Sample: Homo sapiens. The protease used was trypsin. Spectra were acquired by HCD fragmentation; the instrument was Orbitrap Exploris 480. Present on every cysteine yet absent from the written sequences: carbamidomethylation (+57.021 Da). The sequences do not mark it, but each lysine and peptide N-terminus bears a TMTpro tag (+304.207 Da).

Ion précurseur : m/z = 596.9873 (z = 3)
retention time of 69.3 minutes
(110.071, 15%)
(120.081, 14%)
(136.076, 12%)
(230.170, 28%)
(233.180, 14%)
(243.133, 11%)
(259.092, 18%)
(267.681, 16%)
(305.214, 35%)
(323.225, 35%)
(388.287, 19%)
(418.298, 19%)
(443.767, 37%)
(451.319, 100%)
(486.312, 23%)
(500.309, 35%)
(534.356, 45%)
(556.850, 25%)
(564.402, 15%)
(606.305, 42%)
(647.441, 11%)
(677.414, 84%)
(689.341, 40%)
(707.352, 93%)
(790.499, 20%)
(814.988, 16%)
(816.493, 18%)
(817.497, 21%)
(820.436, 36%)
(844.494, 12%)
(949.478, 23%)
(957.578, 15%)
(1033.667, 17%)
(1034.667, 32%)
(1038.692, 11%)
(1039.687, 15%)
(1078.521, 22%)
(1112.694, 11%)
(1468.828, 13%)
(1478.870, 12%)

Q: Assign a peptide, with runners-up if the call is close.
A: DGETLEELM[+15.9949]K
Estimated confidence: 98%

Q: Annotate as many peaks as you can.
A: 305.214 intact tag, 451.319 y1, 534.356 y2-CH4SO, 606.305 b3, 647.441 y3-CH4SO, 689.341 b4-H2O, 707.352 b4, 820.436 b5, 949.478 b6, 1078.521 b7

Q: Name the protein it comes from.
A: Plastin-3 (PLS3, P13797), residues 257 to 266.

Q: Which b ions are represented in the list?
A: b3, b4, b5, b6 and b7.

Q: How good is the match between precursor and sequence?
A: Calculation gives m/z 596.9897, hence an error of -4.0 ppm.